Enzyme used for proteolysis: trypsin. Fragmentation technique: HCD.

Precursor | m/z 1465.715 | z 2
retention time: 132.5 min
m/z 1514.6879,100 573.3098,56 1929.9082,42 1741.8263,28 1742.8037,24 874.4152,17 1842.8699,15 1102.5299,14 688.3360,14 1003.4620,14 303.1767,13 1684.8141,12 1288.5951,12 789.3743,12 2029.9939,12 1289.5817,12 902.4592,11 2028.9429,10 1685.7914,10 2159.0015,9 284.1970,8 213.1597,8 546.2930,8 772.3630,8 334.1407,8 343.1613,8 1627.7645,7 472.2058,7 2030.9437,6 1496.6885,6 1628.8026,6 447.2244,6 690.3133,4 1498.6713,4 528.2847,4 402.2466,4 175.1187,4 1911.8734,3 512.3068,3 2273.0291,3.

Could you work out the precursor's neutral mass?
2929.415 Da [(m/z − 1.00728) × 2].

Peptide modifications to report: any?
Nope.

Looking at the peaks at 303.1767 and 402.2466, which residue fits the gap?
A difference of 99.0699 is observed; it matches valine (V), residue mass 99.0684.

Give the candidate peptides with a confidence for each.
1) IVAFDLNEVSTGGLPEGEVEWDGNVGAR: almost certain

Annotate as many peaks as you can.
y1	175.1187
b2	213.1597
b3	284.1970
y3	303.1767
internal-AFD	334.1407
internal-DLN	343.1613
y4	402.2466
internal-AFDL	447.2244
internal-DLNE	472.2058
b5-H2O	528.2847
b5	546.2930
y6	573.3098
y7	688.3360
y8	874.4152
b8	902.4592
y9	1003.4620
y10	1102.5299
y12	1288.5951
y14-H2O	1496.6885
y14	1514.6879
y15	1627.7645
y16	1684.8141
y17	1741.8263
y18	1842.8699
y19-H2O	1911.8734
y19	1929.9082
y20	2028.9429

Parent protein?
Putative arginase (Bd0356, Q6MQV0, Bdellovibrio bacteriovorus), residues 310 to 337.

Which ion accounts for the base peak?
The peak at m/z 1514.6879 comes from y14, that is, the last 14 residues (PEGEVEWDGNVGAR), charge 1+.